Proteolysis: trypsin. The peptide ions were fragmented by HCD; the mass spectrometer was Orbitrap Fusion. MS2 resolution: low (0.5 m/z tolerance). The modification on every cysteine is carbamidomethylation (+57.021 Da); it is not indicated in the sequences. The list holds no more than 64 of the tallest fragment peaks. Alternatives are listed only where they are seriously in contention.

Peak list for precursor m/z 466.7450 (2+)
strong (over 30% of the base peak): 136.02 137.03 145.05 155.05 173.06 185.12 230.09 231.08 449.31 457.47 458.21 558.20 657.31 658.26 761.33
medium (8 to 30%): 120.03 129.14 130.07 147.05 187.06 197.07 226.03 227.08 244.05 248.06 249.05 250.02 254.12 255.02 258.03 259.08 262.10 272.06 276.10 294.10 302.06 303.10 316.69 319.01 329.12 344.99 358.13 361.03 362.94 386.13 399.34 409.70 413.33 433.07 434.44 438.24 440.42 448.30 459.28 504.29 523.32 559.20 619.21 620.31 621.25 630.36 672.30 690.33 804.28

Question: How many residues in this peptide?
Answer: Its length is 8 residues.

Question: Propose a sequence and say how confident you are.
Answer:
  QFVTASNR[Label:13C(6)15N(4)]: 98%

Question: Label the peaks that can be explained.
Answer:
120.03 Imm-F
185.12 y(1)
248.06 a(2)
258.03 b(2)-H2O
276.10 b(2)
329.12 y(6)^2
358.13 b(3)-NH3
386.13 y(3)
457.47 prec-H2O^2
558.20 y(5)
559.20 y(5)+i
657.31 y(6)
804.28 y(7)

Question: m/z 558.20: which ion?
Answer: It is y(5) at m/z 558.20: the last 5 residues (TASNR), charge 1+.

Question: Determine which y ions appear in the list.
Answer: y1, y3, y5, y6 and y7.